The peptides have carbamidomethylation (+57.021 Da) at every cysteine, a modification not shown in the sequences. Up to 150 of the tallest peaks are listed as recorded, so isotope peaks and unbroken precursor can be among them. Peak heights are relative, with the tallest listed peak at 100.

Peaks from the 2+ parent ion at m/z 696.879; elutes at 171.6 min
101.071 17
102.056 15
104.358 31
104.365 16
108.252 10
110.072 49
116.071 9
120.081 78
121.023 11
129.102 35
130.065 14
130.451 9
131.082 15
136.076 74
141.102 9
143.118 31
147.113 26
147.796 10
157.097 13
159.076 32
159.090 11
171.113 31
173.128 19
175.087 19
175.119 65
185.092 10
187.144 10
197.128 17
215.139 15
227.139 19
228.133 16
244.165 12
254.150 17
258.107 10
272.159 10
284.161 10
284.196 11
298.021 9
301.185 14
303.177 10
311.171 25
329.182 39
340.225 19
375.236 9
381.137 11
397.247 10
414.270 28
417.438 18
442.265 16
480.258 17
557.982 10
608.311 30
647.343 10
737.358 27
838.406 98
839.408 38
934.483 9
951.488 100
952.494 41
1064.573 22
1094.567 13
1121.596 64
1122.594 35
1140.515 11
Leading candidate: TGIGLLTEQSAFR 99%
Theoretical neutral mass: 1391.7409 Da; Backbone bonds with an ion: 9 of 12; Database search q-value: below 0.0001; Protein: Autotransporter beta-domain protein (L490_2110, A0ABR4RFR5); Measured neutral mass: 1391.743 Da; Residues the ladder does not order: T1-G2, S10-F12
Annotated peaks:
- 101.071: imm Q
- 102.056: imm E
- 120.081: imm F
- 131.082: a2
- 143.118: int(GI-28)
- 159.076: b2
- 171.113: int(GI)
- 175.119: y1
- 187.144: int(LT-28)
- 197.128: int(LT-18)
- 215.139: int(LT)
- 228.133: int(GIG)
- 244.165: a3
- 254.150: b3-18
- 258.107: int(EQ)
- 272.159: b3
- 284.196: int(IGL)
- 301.185: a4
- 311.171: b4-18
- 329.182: b4
- 414.270: a5
- 442.265: b5
- 480.258: y4
- 608.311: y5
- 737.358: y6
- 838.406: y7
- 839.408: y7 iso1
- 951.488: y8
- 952.494: y8 iso1
- 1064.573: y9
- 1121.596: y10
- 1122.594: y10 iso1

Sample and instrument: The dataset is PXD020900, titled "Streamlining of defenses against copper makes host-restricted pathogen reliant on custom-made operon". The sample analysed here came from Bordetella bronchiseptica. The sample: material: cells; medium: Stainer-Scholte medium. Protease used: trypsin. Spectrometer: Q Exactive.